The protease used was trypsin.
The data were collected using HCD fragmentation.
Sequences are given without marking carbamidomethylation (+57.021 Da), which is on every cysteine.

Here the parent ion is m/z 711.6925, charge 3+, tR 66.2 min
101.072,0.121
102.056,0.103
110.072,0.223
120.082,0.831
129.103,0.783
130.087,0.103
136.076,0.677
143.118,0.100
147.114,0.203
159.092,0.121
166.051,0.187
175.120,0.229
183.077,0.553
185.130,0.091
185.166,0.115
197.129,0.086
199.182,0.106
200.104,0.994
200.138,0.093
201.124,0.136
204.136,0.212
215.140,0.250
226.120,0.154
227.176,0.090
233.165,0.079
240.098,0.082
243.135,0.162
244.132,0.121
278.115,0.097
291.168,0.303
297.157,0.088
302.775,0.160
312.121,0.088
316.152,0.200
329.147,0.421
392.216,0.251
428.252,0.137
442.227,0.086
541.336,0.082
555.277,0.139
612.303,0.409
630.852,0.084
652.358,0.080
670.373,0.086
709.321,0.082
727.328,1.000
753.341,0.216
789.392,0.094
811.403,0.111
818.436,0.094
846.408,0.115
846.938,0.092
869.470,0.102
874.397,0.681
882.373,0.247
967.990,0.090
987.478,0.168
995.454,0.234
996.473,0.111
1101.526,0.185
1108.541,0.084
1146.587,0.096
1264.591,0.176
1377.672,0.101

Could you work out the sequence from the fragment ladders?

The precursor, m/z 711.6925 with charge state 3+, has neutral mass 2132.056 Da.

For the y series, read from the C-terminus and start from water plus a proton (19.018):
y1 147.114: +128.096 = K
y2 204.136: +57.022 = G
y3 291.168: +87.032 = S
y4 392.216: +101.048 = T
y5 555.277: +163.061 = Y
y6 612.303: +57.026 = G
y7 727.328: +115.025 = tentatively D
y8 874.397: +147.069 = F
y9 987.478: +113.081 = L/I
y10 1101.526: +114.048 = N
y11 1264.591: +163.065 = Y
y12 1377.672: +113.081 = L/I
Intact peptide (MH+) less the final y ion: 755.39 = a gap (residues unknown)

b ladder as read from the N-terminus, with a proton (1.007) as the base:
b2 200.104: +199.097 = a gap that fits A + Q (order open)
b3 329.147: +129.043 = E
b4 442.227: +113.080 = L/I
b ion 869.470: +427.243 = a gap (residues unknown)
b ion 1146.587: +277.117 = a gap that fits N + Y (order open)

Given the precursor mass, the b ion at 442.227 and the y ion at 1377.672 break bonds that are 314.17 apart: a gap that fits K + W (order open)

From these steps alone: <gap 199.097>EL<gap 314.17>LYNLF<gap 115.025>GYTSGK. L is written for L/I.

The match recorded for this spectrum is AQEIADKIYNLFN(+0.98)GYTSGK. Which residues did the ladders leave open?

AQ accounts for the 199.097 gap (calc. 199.096).
ADK accounts for the 314.17 gap (calc. 314.159).
N(+0.98) accounts for the 115.025 gap (calc. 115.027).
Its calculated mass is 2132.043 Da, and the precursor gives 2132.056.

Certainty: 0.99
Peak assignments: 727.328 is y7, 200.104 is b2, 120.082 is Imm-F, 129.103 is y1-H2O, 874.397 is y8, 136.076 is Imm-Y, 183.077 is b2-NH3, 329.147 is b3, 612.303 is y6, 291.168 is y3, 392.216 is y4, 215.140 is internal EI-CO, 204.136 is y2, 147.114 is y1, 1101.526 is y10, 1264.591 is y11, 987.478 is y9, 243.135 is internal EI, 555.277 is y5, 428.252 is internal IADK, 101.072 is Imm-Q, 244.132 is internal DK, 130.087 is y1-NH3, 102.056 is Imm-E, 869.470 is b8, 1377.672 is y12, 278.115 is internal YN, 1146.587 is b10, 185.130 is internal IA, 312.121 is b3-NH3, 442.227 is b4, 709.321 is y7-H2O